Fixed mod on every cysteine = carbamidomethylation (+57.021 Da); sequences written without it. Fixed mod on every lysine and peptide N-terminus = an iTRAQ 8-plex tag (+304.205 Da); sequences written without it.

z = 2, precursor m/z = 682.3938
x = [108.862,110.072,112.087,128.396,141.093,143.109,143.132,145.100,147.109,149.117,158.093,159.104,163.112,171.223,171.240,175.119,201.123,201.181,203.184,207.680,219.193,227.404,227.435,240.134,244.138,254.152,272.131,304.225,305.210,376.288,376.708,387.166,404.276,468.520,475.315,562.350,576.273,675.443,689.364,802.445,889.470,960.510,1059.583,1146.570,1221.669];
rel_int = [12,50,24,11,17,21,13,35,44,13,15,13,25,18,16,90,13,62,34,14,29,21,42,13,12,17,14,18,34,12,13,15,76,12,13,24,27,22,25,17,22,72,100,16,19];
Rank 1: VASILATGGN(+0.98)R, probability 95%
PTMs: deamidation on N10; Molecular formula: C51[13C]7H102N17[15N]O19; Theoretical neutral mass: 1362.7774 Da; Precursor mass error: -3.2 ppm; Explained intensity: 40%; Bond coverage: 6 of 10; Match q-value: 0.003; Order not shown by the fragments: A6-N10
Peak labels: 112.087 -> R-NH3 immonium; 158.093 -> y(1)-NH3; 175.119 -> y(1); 305.210 -> whole tag; 376.288 -> a(1); 387.166 -> y(4)-NH3; 404.276 -> b(1); 475.315 -> b(2); 562.350 -> b(3); 576.273 -> y(6); 675.443 -> b(4); 689.364 -> y(7); 802.445 -> y(8); 889.470 -> y(9); 960.510 -> y(10)

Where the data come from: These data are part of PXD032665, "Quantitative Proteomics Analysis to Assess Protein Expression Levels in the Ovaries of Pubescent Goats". Sample organism: Capra hircus. Sample details: strain: Anhui white goat; material: ovary; itraq mix: prepubertal and pubertal ovaries. The proteins were cleaved with trypsin. Source instrument: Q Exactive HF.